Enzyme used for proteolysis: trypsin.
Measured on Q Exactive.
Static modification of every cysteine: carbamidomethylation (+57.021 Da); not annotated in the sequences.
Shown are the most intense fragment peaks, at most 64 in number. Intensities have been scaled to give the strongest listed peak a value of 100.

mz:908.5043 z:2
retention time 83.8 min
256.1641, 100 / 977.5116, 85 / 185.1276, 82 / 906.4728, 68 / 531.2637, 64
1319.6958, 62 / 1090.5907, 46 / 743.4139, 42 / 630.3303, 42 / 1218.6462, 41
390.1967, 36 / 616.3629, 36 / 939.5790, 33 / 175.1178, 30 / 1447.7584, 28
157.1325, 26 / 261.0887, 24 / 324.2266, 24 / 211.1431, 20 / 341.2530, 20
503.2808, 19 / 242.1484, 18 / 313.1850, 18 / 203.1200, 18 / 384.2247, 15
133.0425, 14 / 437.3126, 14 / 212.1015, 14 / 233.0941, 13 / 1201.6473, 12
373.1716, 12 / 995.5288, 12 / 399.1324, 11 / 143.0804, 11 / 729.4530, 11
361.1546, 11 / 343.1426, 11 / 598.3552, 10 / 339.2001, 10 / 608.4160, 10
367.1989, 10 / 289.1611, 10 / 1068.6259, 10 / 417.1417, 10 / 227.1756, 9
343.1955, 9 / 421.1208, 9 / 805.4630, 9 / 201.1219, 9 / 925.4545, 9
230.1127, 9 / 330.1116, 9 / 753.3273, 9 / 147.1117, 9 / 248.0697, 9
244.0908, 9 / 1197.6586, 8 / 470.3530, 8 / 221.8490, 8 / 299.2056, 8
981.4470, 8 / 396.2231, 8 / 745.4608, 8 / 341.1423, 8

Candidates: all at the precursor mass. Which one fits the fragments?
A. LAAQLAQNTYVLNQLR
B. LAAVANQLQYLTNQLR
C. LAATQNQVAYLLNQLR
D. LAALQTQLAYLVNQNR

D

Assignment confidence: 99%
Assignments:
143.0804 → internal-AA
157.1325 → a2
175.1178 → y1
185.1276 → b2
212.1015 → internal-QT-H2O
230.1127 → internal-QT
242.1484 → internal-LQ
256.1641 → b3
289.1611 → y2
313.1850 → internal-ALQ
343.1955 → internal-LQT
384.2247 → internal-AALQ
531.2637 → y4
598.3552 → b6
630.3303 → y5
743.4139 → y6
906.4728 → y7
977.5116 → y8
1090.5907 → y9
1218.6462 → y10
1319.6958 → y11
1447.7584 → y12
Probably mixed in: MECSLEEPLILINEK (2+, m/z 909.45): y1 147.1117, b2 261.0887, y3 390.1967, b3 421.1208, y4 503.2808, y5 616.3629, y8 939.5790, y9 1068.6259